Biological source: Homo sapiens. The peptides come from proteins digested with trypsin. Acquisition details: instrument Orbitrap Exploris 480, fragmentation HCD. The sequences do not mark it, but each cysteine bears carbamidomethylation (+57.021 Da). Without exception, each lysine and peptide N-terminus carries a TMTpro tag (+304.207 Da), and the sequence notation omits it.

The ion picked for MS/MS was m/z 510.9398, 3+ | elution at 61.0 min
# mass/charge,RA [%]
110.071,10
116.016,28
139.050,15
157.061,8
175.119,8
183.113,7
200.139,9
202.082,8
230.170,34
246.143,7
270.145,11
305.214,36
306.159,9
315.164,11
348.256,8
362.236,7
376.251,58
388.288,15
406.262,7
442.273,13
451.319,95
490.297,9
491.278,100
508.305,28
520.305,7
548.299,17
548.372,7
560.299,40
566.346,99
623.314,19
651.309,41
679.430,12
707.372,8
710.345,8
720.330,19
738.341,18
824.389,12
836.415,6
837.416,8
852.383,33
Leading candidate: ADCSNIDK
Confidence in the match: almost certain, 99%
Alternatives: none close
Modified residues: only the fixed ones | Molecular formula: C51[13C]14H109N13[15N]4O22S | Theoretical neutral mass: 1529.8005 Da | Precursor error: -1.9 ppm | Share of listed intensity explained: 64% | Cleavages seen: 7 of 7 | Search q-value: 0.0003 | Protein match: MOB-like protein phocein (MOB4, Q9Y3A3) | Protein positions: 49-56 | Measured neutral mass: 1529.798 Da | Stretches of unproven order: none
What each peak is: 491.28 -> b2 | 566.35 -> y2 | 451.32 -> y1 | 376.25 -> b1 | 651.31 -> b3 | 305.21 -> cleaved tag | 852.38 -> b5 | 720.33 -> b4-H2O | 623.31 -> a3 | 738.34 -> b4 | 824.39 -> a5 | 679.43 -> y3 | 315.16 -> int(SNI) | 710.35 -> a4 | 348.26 -> a1 | 202.08 -> int(SN)